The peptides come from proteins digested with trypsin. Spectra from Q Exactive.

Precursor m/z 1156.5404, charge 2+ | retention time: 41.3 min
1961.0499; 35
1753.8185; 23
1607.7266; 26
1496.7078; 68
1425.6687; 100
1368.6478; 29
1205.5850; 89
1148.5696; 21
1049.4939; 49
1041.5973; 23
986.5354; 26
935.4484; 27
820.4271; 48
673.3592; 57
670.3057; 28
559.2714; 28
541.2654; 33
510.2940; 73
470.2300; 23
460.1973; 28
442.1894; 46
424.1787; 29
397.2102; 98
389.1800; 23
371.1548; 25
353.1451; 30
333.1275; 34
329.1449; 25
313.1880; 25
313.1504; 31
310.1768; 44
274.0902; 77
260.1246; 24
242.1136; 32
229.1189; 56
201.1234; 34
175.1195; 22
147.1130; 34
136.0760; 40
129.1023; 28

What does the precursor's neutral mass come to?
The m/z less the proton mass (1.00728), all multiplied by 2, is 2311.066 Da.

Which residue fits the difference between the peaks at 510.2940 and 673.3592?
The spacing of 163.0652 matches tyrosine (Y), whose residue mass is 163.0633.

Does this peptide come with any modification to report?
Negative.

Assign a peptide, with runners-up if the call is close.
VETGTAEQAGYGVNDFYLSYK (confidence 99%)

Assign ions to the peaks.
1425.6687	y12
397.2102	y3
1205.5850	y10
510.2940	y4
1496.7078	y13
673.3592	y5
229.1189	b2
1049.4939	y8
820.4271	y6
310.1768	y2
136.0760	immonium Y
147.1130	y1
201.1234	a2
541.2654	b6-18
242.1136	TGT-18 internal
1368.6478	y11
129.1023	y1-18
670.3057	b7-18
559.2714	b6
935.4484	y7
1607.7266	y14-17
329.1449	AEQ internal
260.1246	TGT internal
1753.8185	y15
470.2300	b5-18
1148.5696	y9

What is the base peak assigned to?
The identity of the m/z 1425.6687 peak is y12: the last 12 residues (GYGVNDFYLSYK), charge 1+.

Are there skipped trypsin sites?
None were missed.

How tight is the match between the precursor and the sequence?
The calculated value is m/z 1156.5395, and the resulting error is +0.8 ppm.